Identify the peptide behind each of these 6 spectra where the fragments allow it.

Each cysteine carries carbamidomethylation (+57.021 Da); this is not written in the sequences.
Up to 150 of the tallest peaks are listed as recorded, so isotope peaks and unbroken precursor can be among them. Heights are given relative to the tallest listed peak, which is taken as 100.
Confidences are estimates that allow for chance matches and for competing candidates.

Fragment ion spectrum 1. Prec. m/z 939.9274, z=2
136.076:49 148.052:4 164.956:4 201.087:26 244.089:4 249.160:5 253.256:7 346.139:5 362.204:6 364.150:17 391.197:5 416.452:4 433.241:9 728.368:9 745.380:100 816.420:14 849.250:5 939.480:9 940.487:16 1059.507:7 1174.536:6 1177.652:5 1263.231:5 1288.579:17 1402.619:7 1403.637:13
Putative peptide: EAYLNNDENAPSQANTK
Confidence: 0.99
PTMs: none
Interpreted peaks: y7+ 745.380 | imm Y 136.076 | b2+ 201.087 | b3+ 364.150 | y12+ 1288.579 | y8+ 816.420 | y4+ 433.241 | y13+ 1402.619 | y10+ 1059.507 | y11+ 1174.536 | y3+ 362.204 | b3-H2O+ 346.139 | int. YLN 391.197

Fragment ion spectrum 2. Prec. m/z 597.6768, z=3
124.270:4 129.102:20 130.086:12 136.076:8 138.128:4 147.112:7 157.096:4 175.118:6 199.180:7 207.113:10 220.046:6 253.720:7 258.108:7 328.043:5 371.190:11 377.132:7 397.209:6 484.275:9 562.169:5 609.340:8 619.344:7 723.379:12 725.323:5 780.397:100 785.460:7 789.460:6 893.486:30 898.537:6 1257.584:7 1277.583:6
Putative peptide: SFNLPLLILGGGGYTIR
Confidence: 0.90
PTMs: none
Interpreted peaks: y8+ 780.397 | y9+ 893.486 | y7+ 723.379 | a2+ 207.113 | imm Y 136.076 | y5+ 609.340 | b7+ 785.460 | b8+ 898.537 | y1+ 175.118

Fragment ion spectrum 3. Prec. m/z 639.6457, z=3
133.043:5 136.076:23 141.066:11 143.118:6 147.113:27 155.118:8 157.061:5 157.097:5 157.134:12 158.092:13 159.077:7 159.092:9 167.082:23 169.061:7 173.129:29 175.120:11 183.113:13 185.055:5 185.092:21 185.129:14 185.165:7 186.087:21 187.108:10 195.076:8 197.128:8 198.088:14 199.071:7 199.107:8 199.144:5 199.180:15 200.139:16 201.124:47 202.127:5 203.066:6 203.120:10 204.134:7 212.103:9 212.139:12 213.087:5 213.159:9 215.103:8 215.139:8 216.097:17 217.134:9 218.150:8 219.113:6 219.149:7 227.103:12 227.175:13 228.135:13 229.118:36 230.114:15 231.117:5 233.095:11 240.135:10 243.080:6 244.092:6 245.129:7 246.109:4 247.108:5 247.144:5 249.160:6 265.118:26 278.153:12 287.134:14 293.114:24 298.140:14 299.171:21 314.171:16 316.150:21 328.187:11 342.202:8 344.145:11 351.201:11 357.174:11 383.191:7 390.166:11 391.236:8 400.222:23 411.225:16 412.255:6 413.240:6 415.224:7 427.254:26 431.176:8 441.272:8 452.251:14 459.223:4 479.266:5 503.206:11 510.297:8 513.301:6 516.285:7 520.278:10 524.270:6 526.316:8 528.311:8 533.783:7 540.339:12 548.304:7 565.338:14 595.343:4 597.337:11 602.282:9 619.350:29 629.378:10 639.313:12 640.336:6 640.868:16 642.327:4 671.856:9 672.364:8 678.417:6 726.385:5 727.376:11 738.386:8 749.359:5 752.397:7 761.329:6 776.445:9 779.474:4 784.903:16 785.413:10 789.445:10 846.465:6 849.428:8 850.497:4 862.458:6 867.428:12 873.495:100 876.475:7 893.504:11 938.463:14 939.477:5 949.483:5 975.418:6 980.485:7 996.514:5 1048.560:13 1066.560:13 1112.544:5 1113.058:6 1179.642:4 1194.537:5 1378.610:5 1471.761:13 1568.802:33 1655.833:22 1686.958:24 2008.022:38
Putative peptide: TQQTSDDTFNTLLTFGK
Confidence: 0.90
PTMs: none
Interpreted peaks: y1+ 147.113 | b2+ 230.114 | y5+ 565.338 | y4+ 452.251 | y3+ 351.201 | y8+ 893.504 | y2-NH3+ 187.108 | b2-H2O+ 212.103 | y5-NH3+ 548.304 | y2+ 204.134 | y8-NH3+ 876.475 | y6+ 678.417 | b2-NH3+ 213.087 | b2+ isotope 231.117 | b4+ 459.223 | y7+ 779.474
Looks chimeric with: EMSPEYIKAEMELFAK/3 at m/z 639.31, with y2+ 218.150 | y6+ 738.386 | y7+ 867.428 | y8+ 938.463 | y9+ 1066.560 | y10+ 1179.642 | y13+ 1568.802 | y14+ 1655.833

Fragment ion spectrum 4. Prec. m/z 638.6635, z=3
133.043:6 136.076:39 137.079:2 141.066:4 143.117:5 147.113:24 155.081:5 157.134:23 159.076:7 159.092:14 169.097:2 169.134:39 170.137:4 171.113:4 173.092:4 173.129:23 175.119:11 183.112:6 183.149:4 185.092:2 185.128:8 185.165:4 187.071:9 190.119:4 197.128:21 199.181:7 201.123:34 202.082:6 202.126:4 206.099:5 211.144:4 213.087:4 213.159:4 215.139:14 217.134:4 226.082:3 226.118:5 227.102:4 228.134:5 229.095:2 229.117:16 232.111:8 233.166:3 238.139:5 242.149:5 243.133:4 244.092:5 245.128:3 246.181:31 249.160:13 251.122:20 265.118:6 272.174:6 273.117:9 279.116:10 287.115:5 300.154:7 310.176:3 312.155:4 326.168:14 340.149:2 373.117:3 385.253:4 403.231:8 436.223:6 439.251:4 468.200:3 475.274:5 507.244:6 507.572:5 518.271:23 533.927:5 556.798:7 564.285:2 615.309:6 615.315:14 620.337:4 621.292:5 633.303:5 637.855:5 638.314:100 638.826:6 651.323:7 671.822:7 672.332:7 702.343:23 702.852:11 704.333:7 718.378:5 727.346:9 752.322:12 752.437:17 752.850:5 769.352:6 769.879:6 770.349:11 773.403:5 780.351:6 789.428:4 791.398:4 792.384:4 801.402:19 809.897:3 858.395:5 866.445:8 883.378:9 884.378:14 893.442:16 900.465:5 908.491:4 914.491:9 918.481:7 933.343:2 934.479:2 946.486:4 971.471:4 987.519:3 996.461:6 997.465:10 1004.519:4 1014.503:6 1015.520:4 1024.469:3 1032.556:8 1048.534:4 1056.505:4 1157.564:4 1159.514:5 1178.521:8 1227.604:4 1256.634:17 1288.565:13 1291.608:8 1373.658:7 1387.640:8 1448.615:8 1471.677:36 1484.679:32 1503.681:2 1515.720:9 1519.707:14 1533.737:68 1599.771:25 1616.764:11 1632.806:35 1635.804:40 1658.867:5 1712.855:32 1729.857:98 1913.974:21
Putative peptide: ALPVEILNERDESSDVK
Confidence: 0.80
Interpreted peaks: y15+ 1729.857 | y13+ 1533.737 | y14+ 1632.806 | y2+ 246.181 | y1+ 147.113 | a2+ 157.134 | precursor+ 1913.974 | int. PVE 326.168 | y13-H2O+ 1515.720 | b2+ 185.128 | y11+ 1291.608 | y10+ 1178.521 | int. LPVE 439.251

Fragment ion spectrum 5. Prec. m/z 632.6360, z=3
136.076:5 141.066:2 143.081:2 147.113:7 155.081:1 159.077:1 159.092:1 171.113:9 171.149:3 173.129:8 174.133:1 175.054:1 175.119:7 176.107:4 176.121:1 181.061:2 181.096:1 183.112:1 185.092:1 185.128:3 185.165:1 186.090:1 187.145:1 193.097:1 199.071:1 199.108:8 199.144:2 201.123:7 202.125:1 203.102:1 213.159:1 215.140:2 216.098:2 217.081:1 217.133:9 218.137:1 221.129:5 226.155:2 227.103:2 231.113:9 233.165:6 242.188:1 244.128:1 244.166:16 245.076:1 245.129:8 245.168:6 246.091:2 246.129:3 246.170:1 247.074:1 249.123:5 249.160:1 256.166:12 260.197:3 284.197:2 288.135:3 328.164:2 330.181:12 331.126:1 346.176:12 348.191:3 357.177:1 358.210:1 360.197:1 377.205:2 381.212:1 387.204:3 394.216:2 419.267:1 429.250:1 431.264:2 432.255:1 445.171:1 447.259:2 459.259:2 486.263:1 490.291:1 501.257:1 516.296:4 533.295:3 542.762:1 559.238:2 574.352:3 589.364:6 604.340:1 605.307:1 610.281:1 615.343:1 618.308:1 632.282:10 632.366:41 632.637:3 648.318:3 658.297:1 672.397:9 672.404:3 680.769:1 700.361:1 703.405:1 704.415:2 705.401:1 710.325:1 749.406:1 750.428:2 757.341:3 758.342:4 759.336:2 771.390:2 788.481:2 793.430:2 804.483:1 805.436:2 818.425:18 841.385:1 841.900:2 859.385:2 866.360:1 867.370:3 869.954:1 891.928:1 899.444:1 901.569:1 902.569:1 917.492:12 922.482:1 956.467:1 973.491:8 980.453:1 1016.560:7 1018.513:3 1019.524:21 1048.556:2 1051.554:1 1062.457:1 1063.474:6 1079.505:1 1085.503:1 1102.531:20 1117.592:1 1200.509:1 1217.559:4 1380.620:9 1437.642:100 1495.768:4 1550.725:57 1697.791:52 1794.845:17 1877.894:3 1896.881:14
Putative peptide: TPFIGYDEGEDRPMLR
Confidence: 0.99
PTMs: none
Interpreted peaks: y12+ 1437.642 | y13+ 1550.725 | y14+ 1697.791 | y9+ 1102.531 | y15+ 1794.845 | b3+ 346.176 | y5+ 672.397 | int. PF-CO 217.133 | a2+ 171.113 | b2+ 199.108 | int. PF 245.129 | y8+ 973.491 | y1+ 175.119 | imm Y 136.076 | y10+ 1217.559 | y4+ 516.296 | precursor+++ 632.637 | b3-H2O+ 328.164 | y6++ 394.216 | a4+ 431.264 | b4+ 459.259 | y8-NH3+ 956.467 | int. DE-CO 217.081 | int. DE 245.076 | y1+ isotope 176.121 | int. PF-CO isotope 218.137 | y12-H2O++ 710.325 | y9-H2O++ 542.762 | int. PFI 358.210 | y7-NH3+ 899.444 | b2-H2O+ 181.096 | y9-NH3+ 1085.503

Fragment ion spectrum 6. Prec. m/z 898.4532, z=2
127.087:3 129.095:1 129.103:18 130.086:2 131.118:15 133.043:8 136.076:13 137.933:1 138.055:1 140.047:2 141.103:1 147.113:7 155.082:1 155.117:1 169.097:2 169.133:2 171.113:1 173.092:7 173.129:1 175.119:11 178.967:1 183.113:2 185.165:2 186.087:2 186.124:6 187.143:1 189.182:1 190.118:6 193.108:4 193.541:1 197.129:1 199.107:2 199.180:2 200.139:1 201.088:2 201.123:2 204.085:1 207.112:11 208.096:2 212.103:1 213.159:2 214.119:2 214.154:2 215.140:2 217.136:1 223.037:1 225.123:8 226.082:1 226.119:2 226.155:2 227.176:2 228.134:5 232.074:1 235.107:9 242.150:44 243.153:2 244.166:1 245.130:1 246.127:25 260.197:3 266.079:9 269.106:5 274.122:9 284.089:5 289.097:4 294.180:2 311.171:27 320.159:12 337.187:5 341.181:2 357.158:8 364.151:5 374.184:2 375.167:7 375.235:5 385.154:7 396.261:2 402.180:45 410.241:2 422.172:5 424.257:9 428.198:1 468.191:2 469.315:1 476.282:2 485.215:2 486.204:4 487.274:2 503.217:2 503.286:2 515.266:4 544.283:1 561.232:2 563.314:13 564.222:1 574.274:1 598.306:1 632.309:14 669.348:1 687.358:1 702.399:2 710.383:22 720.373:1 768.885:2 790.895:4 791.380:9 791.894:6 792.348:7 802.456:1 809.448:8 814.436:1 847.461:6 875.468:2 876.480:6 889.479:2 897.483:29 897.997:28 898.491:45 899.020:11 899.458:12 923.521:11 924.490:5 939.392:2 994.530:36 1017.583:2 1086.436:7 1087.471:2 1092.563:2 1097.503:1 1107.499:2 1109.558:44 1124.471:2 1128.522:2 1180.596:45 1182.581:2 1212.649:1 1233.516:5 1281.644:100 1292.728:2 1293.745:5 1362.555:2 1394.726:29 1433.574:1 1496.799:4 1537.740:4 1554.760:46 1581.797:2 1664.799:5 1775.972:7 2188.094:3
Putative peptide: LQCITADANVFSTSLR
Confidence: 0.99
PTMs: only the fixed ones
Interpreted peaks: y12+ 1281.644 | y14+ 1554.760 | b3+ 402.180 | y11+ 1180.596 | y10+ 1109.558 | b2+ 242.150 | y9+ 994.530 | y13+ 1394.726 | int. CI-CO 246.127 | y6+ 710.383 | y5+ 563.314 | y1+ 175.119 | int. FS-CO 207.112 | int. CI 274.122 | int. FS 235.107 | b2-NH3+ 225.123 | int. CIT-H2O 357.158 | y7+ 809.448 | imm C(cam) 133.043 | int. TA 173.092 | int. CIT 375.167 | b3-NH3+ 385.154 | int. NV-CO 186.124 | y15-H2O+ 1664.799 | y3+ 375.235 | int. QC 289.097 | y14-NH3+ 1537.740 | b4+ 515.266 | y4+ 476.282 | a3+ 374.184 | int. IT 215.140 | int. SL-H2O 183.113 | b2+ isotope 243.153 | int. AN 186.087 | int. SL 201.123 | a2+ 214.154 | int. NV 214.119 | b5-H2O+ 598.306 | int. IT-H2O 197.129 | int. SL-CO 173.129 | int. IT-CO 187.143 | int. TA-H2O 155.082

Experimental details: The sample was obtained from Nematostella vectensis. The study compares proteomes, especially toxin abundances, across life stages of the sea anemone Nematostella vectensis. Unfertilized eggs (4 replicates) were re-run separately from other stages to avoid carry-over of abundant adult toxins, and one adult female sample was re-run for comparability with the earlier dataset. The enzyme used for digestion was trypsin. MS/MS acquired on Q Exactive. Note that fragments of known charge are reported as if singly charged.